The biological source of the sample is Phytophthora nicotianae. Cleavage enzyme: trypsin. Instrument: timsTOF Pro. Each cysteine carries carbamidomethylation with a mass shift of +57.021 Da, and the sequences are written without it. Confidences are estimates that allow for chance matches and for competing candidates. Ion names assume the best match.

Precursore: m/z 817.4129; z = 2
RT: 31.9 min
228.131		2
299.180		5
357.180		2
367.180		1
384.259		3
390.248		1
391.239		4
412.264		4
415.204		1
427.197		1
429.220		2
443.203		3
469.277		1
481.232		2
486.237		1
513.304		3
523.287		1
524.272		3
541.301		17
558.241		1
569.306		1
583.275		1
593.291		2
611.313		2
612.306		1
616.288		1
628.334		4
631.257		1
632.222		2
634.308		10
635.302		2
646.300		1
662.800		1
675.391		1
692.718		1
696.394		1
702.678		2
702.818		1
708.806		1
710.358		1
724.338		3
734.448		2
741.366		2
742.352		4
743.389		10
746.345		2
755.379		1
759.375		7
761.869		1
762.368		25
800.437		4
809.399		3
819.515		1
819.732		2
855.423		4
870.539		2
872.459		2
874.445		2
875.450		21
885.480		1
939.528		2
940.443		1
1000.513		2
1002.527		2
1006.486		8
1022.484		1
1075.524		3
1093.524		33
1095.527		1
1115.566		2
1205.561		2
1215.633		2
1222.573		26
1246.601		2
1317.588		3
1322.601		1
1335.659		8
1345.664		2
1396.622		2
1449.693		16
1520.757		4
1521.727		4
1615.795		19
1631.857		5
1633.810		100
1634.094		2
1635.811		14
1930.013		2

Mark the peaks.
y6: 634.31
y7 +Q: 762.37
y8 +L: 875.45
y9 +M: 1006.49
y10 +S: 1093.52
y11 +E: 1222.57
y12 +L: 1335.66
y13 +N: 1449.69
b5: 541.30
b6 +S: 628.33
b7 +M: 759.38
b8 +L: 872.46
b9 +Q: 1000.51
y8-H2O^2: 429.22
y10-H2O: 1075.52
b5-H2O: 523.29
b5-NH3: 524.27
b6-NH3: 611.31
b7-H2O: 741.37
b7-NH3: 742.35
a5: 513.30
precursor: 1633.81
internal NLE: 357.18

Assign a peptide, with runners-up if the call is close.
IANLESMLQDEAATK
Probability: 0.99

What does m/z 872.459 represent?
The peak at m/z 872.459 belongs to b8, i.e. the first 8 residues (IANLESML), charge 1+.

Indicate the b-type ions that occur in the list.
b5, b6, b7, b8 and b9.